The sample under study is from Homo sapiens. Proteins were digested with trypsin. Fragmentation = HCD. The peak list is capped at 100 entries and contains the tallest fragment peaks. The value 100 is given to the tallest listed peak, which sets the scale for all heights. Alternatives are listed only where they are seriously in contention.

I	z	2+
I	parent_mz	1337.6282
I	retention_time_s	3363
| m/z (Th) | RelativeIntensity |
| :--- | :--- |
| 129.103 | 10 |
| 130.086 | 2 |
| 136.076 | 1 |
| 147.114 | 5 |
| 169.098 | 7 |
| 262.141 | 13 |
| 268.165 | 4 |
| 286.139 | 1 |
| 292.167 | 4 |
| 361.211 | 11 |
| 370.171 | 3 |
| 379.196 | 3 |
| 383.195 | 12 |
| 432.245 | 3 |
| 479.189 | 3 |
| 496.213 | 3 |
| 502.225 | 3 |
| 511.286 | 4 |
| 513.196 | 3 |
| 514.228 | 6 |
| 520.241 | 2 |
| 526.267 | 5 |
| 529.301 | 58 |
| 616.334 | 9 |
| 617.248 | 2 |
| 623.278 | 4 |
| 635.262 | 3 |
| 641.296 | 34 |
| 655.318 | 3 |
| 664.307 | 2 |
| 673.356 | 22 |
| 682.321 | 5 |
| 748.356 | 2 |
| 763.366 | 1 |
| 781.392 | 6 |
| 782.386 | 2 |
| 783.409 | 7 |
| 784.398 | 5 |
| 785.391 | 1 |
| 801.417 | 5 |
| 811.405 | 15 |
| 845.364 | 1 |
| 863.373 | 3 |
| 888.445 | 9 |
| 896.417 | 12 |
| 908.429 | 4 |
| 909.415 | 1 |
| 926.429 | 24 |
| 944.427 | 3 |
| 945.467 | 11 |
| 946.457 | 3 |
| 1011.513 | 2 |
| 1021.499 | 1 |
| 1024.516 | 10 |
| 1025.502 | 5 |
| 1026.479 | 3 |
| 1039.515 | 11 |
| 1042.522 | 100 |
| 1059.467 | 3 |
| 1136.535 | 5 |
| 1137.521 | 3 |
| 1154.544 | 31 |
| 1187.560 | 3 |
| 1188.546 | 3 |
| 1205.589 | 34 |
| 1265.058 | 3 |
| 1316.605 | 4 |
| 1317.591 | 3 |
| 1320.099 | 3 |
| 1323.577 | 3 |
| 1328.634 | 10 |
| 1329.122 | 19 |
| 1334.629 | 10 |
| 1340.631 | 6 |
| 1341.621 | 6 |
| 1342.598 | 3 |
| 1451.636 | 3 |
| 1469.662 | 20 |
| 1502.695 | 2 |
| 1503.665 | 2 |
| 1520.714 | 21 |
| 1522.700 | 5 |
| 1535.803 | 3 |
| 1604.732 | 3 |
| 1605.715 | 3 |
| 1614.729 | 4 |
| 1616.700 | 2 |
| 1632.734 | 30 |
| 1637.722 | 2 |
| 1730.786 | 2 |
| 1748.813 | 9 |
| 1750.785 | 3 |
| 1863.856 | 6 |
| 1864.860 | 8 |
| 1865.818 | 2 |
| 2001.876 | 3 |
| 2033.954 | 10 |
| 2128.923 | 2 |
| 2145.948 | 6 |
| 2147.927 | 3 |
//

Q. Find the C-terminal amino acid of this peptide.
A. The residue is lysine (K).

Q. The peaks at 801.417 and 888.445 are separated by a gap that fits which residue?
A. The peaks are 87.028 apart, matching serine (S) with residue mass 87.032.

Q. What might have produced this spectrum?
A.
1) KYSFDGLDLDWEYPGSQGSPAVDK [confident, 99%]

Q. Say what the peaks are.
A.
ion	m/z
y1-H2O	129.103
y1-NH3	130.086
imm(Y)	136.076
y1	147.114
internal PA	169.098
y2	262.141
internal PAV	268.165
internal DGL	286.139
b2	292.167
y3	361.211
b3	379.196
internal PAVD	383.195
y4	432.245
y5-H2O	511.286
internal PGSQGS	514.228
b4	526.267
y5	529.301
y6	616.334
b5-H2O	623.278
b5	641.296
y7	673.356
y8-H2O	783.409
y8-NH3	784.398
y8	801.417
b7	811.405
y9	888.445
b8-H2O	908.429
b8-NH3	909.415
b8	926.429
y10	945.467
a9	1011.513
b9-H2O	1021.499
y11-H2O	1024.516
y11-NH3	1025.502
b9	1039.515
y11	1042.522
b10-H2O	1136.535
b10-NH3	1137.521
b10	1154.544
y12-NH3	1188.546
y12	1205.589
y23-NH3++	1265.058
y13-H2O	1316.605
y13-NH3	1317.591
precursor-H2O++	1328.634
precursor-NH3++	1329.122
y13	1334.629
b11	1340.631
b12	1469.662
y14-H2O	1502.695
y14-NH3	1503.665
y14	1520.714
a13	1604.732
b13-H2O	1614.729
b13	1632.734
y16	1748.813
y17	1863.856
y17 isotope	1864.860
b17	2001.876
y19	2033.954
b19-NH3	2128.923
b19	2145.948